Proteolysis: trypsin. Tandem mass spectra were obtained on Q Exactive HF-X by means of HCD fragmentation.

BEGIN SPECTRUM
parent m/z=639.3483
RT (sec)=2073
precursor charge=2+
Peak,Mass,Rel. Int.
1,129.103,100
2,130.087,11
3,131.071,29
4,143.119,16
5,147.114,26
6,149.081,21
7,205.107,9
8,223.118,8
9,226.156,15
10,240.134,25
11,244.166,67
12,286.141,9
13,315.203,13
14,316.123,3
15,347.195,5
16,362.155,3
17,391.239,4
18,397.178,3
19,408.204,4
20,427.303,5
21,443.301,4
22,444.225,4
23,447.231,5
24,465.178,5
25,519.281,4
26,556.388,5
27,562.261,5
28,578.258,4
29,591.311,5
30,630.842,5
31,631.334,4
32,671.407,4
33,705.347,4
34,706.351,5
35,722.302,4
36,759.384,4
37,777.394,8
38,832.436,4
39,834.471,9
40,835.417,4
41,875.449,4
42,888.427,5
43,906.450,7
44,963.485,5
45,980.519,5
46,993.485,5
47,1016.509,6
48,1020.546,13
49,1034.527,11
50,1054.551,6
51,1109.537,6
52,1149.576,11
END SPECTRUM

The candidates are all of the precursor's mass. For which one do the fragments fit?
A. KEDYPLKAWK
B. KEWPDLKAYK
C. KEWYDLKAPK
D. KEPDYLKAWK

Answer C: KEWYDLKAPK. Looking at matched b and y ions, we get 3 for A, 5 for B, 13 for C and 3 for D.

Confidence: 99%
Labelled peaks: y1-H2O (129.10); y2 (244.17); y1 (147.11); b2-H2O (240.13); y2-H2O (226.16); y8 (1020.55); y3 (315.20); b8 (1034.53); y9 (1149.58); y1-NH3 (130.09); y7 (834.47); b8-H2O (1016.51); y5 (556.39); precursor-NH3++ (630.84); int(WYD) (465.18); b7 (963.49); b5 (722.30); int(WYDL) (578.26); y4 (443.30); b3 (444.23); y6 (671.41)